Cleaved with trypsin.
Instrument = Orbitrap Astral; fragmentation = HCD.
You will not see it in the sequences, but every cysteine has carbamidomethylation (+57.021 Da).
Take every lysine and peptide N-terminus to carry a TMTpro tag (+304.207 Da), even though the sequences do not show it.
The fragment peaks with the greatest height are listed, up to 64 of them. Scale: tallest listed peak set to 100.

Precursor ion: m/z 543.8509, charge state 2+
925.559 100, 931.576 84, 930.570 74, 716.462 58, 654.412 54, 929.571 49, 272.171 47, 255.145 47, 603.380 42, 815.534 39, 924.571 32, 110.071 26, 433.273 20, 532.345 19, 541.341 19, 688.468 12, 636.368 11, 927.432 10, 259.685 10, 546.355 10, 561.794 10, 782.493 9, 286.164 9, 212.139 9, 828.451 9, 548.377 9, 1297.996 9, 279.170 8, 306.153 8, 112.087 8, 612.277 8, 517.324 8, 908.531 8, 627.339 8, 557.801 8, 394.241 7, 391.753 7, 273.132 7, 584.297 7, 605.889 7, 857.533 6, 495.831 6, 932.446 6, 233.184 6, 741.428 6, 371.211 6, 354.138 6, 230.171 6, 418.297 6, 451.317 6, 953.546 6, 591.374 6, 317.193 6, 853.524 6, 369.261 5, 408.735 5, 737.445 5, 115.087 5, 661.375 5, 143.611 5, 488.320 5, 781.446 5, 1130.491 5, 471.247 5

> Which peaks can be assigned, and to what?
  272.17 y2
  541.34 y5
  433.27 b1
  546.36 b2
  603.38 b3
  716.46 b4
  815.53 b5
  255.15 y2-NH3
  688.47 a4
  112.09 immonium R-NH3

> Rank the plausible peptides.
QLGLVPR [highly likely]

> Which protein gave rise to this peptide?
Nuclear pore complex protein Nup98-Nup96 (NUP98, P52948), residues 1114 to 1120; it is shared, with other genes numbering 1.

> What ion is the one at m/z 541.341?
m/z 541.341 represents y5, namely the last 5 residues (GLVPR), charge 1+.